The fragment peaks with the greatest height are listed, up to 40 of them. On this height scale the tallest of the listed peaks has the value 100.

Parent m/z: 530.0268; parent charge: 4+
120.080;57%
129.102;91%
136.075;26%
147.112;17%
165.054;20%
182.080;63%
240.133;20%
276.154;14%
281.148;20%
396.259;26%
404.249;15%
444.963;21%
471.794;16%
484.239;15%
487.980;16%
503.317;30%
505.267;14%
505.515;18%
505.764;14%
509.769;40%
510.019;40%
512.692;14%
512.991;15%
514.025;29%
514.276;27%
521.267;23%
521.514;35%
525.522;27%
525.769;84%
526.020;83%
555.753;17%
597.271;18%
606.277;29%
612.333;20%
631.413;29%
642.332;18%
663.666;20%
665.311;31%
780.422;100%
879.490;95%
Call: KM(ox)REWFSETFQKVKEK - almost certain
Modifications: oxidation on M2
Molecular formula: C96H149N25O27S
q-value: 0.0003
Source protein: Apolipoprotein C-I (APOC1, P02654)
Position in protein: 63-78
Residues the ladder does not order: M2-F6, S7-E8, F10-Q11
Fragment annotation:
120.080;57% = immonium F
129.102;91% = y1-H2O
136.075;26% = unassigned
147.112;17% = y1
165.054;20% = unassigned
182.080;63% = unassigned
240.133;20% = unassigned
276.154;14% = y2
281.148;20% = unassigned
396.259;26% = unassigned
404.249;15% = y3
444.963;21% = unassigned
471.794;16% = unassigned
484.239;15% = unassigned
487.980;16% = unassigned
503.317;30% = y4
505.267;14% = unassigned
505.515;18% = unassigned
505.764;14% = unassigned
509.769;40% = unassigned
510.019;40% = unassigned
512.692;14% = unassigned
512.991;15% = unassigned
514.025;29% = precursor-CH4SO^4+
514.276;27% = precursor-CH4SO^4+ 13C
521.267;23% = unassigned
521.514;35% = unassigned
525.522;27% = precursor-H2O^4+
525.769;84% = precursor-NH3^4+
526.020;83% = precursor-NH3^4+ 13C
555.753;17% = b8^2+
597.271;18% = b9-H2O^2+
606.277;29% = b9^2+
612.333;20% = y10^2+
631.413;29% = y5
642.332;18% = unassigned
663.666;20% = y15^3+
665.311;31% = unassigned
780.422;100% = unassigned
879.490;95% = unassigned

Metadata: Species: Homo sapiens. The sample: material: tumor tissue; clinical group: clear cell renal cell carcinoma; extract: HLA class II peptides (Tü39 and L243 immunoprecipitation). No digest: the peptides were measured without adding a protease. The instrument in this experiment was LTQ Orbitrap; ions were fragmented by HCD.